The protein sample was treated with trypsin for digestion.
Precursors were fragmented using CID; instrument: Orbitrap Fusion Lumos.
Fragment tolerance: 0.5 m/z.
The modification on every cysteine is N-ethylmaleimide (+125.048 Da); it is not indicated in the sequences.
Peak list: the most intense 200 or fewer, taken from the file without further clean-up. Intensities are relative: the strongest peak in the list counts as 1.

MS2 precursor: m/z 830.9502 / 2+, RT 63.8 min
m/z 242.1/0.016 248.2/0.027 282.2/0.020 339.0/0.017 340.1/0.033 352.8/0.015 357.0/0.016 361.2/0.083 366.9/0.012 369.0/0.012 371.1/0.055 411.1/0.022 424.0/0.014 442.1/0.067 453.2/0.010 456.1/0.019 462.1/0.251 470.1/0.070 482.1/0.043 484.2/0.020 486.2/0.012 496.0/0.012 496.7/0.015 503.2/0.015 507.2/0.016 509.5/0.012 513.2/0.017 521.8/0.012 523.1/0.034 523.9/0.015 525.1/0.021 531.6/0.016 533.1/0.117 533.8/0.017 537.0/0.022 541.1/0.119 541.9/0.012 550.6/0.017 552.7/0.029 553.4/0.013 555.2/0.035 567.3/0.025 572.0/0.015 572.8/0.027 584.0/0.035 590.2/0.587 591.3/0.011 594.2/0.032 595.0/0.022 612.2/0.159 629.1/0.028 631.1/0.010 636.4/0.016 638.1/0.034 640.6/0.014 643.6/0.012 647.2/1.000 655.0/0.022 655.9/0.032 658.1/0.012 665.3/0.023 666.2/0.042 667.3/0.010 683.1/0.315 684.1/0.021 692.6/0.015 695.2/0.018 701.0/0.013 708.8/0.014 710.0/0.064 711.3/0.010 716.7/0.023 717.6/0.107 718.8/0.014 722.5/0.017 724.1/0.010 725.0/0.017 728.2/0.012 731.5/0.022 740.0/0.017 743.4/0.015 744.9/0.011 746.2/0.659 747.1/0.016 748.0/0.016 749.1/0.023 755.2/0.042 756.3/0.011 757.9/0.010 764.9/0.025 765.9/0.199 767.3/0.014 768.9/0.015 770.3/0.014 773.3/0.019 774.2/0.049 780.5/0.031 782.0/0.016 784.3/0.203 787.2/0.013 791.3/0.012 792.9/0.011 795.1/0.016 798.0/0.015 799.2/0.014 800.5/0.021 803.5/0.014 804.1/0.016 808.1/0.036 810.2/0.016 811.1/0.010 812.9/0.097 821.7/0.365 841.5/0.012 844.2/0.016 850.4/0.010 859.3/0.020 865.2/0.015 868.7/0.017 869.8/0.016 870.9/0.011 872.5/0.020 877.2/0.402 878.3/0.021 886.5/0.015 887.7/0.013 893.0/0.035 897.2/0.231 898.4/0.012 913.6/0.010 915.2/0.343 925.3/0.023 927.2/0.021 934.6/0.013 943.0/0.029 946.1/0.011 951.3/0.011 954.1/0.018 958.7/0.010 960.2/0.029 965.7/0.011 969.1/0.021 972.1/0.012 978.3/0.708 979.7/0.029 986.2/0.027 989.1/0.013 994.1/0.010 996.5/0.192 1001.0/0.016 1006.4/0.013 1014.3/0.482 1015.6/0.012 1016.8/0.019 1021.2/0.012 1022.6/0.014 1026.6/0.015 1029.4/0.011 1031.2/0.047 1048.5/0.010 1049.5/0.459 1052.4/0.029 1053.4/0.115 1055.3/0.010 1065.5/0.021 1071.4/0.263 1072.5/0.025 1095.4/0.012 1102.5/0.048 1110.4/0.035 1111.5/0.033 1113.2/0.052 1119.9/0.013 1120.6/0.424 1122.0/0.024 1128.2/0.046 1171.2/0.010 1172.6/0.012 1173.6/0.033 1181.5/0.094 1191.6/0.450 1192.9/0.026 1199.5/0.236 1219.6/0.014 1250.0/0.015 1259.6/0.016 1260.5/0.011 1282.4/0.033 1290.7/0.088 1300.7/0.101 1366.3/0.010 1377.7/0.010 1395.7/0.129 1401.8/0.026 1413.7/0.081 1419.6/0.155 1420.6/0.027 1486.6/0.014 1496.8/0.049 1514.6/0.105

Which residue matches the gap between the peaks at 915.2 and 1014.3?
The step is 99.1; valine (V) has residue mass 99.1 and matches it.

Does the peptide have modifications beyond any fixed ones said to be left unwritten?
No, none.

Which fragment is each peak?
361.2  y3 +LTK
462.1  y4 +T
533.1  y5 +A
590.2  y6 +G
647.2  y7 +G
746.2  y8 +V
877.2  y9 +M
978.3  y10 +T
1049.5  y11 +A
525.1  y11++
1120.6  y12 +A
1191.6  y13 +A
1290.7  y14 +V
1419.6  y15 +E
774.2  y16++ +Q
371.1  b3 +LQE
470.1  b4 +V
541.1  b5 +A
612.2  b6 +A
683.1  b7 +A
784.3  b8 +T
915.2  b9 +M
1014.3  b10 +V
1071.4  b11 +G
1199.5  b13 +GA
1413.7  b15 +TL
1514.6  b16 +T
1102.5  y12-H2O
523.1  b5-H2O
594.2  b6-H2O
665.3  b7-H2O
666.2  b7-NH3
897.2  b9-H2O
1053.4  b11-H2O
1110.4  b12-H2O
1181.5  b13-H2O
1282.4  b14-H2O
1395.7  b15-H2O
442.1  a4
821.7  parent-H2O++
541.9  b5 isotope
591.3  y6 isotope
667.3  b7-NH3 isotope
684.1  b7 isotope
747.1  y8 isotope
878.3  y9 isotope
1072.5  b11 isotope
1420.6  y15 isotope

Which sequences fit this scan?
LQEVAAATMVGGATLTK (prob. 0.99)

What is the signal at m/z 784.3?
Peak m/z 784.3 -> b8: the first 8 residues (LQEVAAAT), charge 1+.

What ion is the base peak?
The peak at m/z 647.2 comes from y7, that is, the last 7 residues (GGATLTK), charge 1+.